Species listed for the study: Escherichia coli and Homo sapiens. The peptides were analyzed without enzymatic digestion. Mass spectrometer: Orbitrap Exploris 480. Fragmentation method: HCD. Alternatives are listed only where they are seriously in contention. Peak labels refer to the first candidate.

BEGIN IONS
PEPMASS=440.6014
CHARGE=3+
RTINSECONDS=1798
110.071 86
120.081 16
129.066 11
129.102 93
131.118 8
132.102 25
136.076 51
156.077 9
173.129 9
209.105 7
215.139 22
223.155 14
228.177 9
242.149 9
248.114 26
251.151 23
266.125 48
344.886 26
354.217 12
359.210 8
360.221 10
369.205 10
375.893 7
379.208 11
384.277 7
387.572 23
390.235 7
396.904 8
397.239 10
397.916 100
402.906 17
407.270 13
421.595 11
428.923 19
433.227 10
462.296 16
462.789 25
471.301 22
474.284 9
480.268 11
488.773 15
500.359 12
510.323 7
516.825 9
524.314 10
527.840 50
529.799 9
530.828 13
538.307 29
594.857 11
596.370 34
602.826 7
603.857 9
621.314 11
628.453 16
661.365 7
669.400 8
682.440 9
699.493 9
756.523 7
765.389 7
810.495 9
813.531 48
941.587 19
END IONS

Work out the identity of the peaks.
y1 at 132.102, y4 at 500.359, y5 at 628.453, y6 at 699.493, y7 at 756.523, y8 at 813.531, y8++ at 407.270, y9 at 941.587, y9++ at 471.301, y10++ at 527.840, y11++ at 596.370, y11+++ at 397.916, y12+++ at 421.595, b2 at 129.066, b3 at 266.125, b4 at 379.208, b7 at 621.314, b10++ at 488.773, b11++ at 538.307, b12++ at 594.857, y9-NH3++ at 462.789, b3-H2O at 248.114, b10-NH3++ at 480.268, b11-NH3++ at 529.799, internal AH at 209.105, internal HL-CO at 223.155, internal LQ at 242.149, internal HL at 251.151, imm H at 110.071

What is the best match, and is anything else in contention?
GAHLQGGAKRVII
Chance of being right: 99%